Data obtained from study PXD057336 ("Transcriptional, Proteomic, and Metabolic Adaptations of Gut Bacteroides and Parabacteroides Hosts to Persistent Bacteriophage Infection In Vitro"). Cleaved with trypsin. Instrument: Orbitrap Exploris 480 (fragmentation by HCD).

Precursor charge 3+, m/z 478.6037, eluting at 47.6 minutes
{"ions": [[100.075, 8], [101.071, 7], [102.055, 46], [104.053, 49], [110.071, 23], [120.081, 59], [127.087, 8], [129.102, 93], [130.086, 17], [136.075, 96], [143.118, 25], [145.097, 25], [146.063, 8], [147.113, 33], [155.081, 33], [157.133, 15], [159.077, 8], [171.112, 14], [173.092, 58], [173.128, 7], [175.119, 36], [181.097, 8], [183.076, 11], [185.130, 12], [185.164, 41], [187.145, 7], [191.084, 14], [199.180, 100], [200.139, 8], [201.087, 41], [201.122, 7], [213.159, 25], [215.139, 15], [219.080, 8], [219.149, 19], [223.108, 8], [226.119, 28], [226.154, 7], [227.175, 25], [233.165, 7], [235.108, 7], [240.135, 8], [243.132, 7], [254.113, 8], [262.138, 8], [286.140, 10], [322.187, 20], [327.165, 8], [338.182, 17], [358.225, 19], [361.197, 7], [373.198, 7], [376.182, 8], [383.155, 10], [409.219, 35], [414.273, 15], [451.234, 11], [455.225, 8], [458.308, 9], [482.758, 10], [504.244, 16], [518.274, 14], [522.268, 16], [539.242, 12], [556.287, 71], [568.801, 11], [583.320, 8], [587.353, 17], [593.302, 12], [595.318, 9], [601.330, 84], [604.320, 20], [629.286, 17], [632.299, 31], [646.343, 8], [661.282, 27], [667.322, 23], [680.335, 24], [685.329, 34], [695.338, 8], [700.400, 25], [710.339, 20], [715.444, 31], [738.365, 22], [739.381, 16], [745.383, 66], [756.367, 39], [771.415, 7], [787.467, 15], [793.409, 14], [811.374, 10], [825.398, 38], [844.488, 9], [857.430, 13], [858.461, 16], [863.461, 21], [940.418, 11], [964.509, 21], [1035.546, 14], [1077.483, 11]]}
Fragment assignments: a2 = 199.180, imm. Y = 136.075, y1-H2O = 129.102, y5 = 601.330, y1 = 147.113, y6 = 700.400, b2 = 227.175, y7 = 863.461, y8 = 964.509, y11^2+ = 604.320, y1-NH3 = 130.086, y9 = 1035.546, y9^2+ = 518.274, y10^2+ = 568.801, y8^2+ = 482.758, y11-H2O^2+ = 595.318, y5-H2O = 583.320, internal-PKND = 455.225, y3 = 376.182, y2 = 262.138
Possible peptides:
1) LIATATYVPKNDK | secure
PTMs: none | Formula: C65H108N16O20 | Share of listed intensity explained: 29% | Cleavages seen: 10 of 12 | Order not shown by the fragments: P9-K10
Probably co-isolated: IPM(+15.99)HEMSAAEFR, charge 3, m/z 478.89; its peaks: y1 = 175.119, y2 = 322.187, y4 = 522.268, y5 = 593.302, y6 = 680.335, y7 = 811.374, y8 = 940.418, y9 = 1077.483